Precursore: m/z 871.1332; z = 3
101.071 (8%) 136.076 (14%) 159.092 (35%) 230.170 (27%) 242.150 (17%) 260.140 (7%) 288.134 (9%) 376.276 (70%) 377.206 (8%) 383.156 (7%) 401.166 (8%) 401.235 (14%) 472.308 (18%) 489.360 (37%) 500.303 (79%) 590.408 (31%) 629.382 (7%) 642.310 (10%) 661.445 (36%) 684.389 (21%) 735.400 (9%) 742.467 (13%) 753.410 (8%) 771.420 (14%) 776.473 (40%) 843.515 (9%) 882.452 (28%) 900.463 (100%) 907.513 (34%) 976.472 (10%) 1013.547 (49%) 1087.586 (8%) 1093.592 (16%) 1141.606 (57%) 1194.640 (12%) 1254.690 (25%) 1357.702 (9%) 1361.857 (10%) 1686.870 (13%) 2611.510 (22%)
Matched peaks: 900.463 b7 | 500.303 b3 | 376.276 y1 | 1141.606 b9 | 1013.547 b8 | 776.473 y5 | 489.360 y2 | 661.445 y4 | 159.092 imm(W) | 907.513 y6 | 590.408 y3 | 882.452 b7-H2O | 230.170 whole tag | 1254.690 b10 | 684.389 b5 | 472.308 a3 | 242.150 internal LQ | 1093.592 y7 | 771.420 b6 | 401.235 b2 | 136.076 imm(Y) | 1686.870 b13-H2O | 1194.640 y8 | 642.310 internal PSSELQ | 288.134 internal TW | 1357.702 y9 | 753.410 b6-H2O | 401.166 internal PSSE | 101.071 imm(Q) | 260.140 internal TW-CO
Best hit: [TMT6plex]-GNVPSSELQIYTWMDATLK[TMT6plex], probability 99%
Chemical formula: C112[13C]8H189N25[15N]2O35S
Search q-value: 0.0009
Protein's organism: Homo sapiens
Observed mass: 2610.378 Da

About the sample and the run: The sample was obtained from Homo sapiens. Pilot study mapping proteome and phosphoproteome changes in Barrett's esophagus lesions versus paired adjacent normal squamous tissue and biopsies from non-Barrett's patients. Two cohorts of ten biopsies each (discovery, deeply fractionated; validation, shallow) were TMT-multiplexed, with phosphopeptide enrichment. Conditions of this sample: material: esophageal biopsy; multiplexed: Barrett's esophagus, paired adjacent normal and non-Barrett's control biopsies. Protease for the digest: trypsin. The measurements were made on Q Exactive HF-X. Where isotope peaks gave a fragment's charge, it was converted to its singly charged m/z.